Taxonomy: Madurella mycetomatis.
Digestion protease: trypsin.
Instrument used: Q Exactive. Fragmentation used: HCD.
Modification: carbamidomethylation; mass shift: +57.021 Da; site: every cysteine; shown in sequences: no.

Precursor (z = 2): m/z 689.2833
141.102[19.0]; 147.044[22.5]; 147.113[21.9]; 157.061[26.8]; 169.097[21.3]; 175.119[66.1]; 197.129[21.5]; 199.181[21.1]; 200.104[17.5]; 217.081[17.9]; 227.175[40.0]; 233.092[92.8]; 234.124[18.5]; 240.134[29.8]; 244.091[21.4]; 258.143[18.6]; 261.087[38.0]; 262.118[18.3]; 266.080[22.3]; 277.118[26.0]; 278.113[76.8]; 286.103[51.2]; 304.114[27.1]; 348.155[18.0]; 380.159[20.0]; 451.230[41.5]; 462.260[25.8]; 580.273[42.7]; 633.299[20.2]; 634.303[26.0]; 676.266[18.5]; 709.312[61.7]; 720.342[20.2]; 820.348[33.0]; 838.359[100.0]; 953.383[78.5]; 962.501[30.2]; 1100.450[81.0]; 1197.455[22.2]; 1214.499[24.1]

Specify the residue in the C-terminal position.
Arginine, symbol R.

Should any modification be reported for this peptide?
No modifications to list.

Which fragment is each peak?
175.119,y1 +R
451.230,y3 +FE
580.273,y4 +E
709.312,y5 +E
838.359,y6 +E
953.383,y7 +D
1100.450,y8 +F
1214.499,y9 +N
278.113,b2 +YN
820.348,y6-18
1197.455,y9-17
261.087,b2-17
234.124,internal NF-28
262.118,internal NF
277.118,internal EF

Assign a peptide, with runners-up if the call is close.
  YNFDEEEFER (very strong)